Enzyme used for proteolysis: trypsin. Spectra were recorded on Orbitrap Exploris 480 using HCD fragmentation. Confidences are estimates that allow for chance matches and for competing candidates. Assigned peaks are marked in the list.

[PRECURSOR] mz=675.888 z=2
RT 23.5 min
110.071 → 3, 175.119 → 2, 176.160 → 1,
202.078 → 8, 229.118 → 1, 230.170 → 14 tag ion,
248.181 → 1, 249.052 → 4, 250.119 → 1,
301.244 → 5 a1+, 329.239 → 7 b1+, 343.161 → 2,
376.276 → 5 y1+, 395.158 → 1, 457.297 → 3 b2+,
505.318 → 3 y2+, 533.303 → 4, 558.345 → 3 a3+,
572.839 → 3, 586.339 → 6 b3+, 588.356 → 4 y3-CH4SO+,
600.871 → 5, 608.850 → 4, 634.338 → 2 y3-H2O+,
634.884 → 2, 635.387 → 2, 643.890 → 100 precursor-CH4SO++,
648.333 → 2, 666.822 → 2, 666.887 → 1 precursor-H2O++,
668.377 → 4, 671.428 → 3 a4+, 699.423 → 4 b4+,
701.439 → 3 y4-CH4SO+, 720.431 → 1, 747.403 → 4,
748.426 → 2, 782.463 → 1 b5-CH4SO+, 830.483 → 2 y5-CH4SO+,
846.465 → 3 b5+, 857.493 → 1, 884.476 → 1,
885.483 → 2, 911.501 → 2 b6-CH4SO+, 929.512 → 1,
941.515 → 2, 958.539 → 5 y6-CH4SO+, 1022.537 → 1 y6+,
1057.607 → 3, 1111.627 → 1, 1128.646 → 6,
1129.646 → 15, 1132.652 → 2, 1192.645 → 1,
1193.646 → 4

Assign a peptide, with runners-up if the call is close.
(+229.16)-VQELM(+15.99)EK(+229.16)
Est. probability: 0.99

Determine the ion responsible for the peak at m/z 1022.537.
m/z 1022.537: y6+, the last 6 residues (QELMEK), charge 1+.

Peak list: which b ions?
b1, b2, b3, b4 and b5.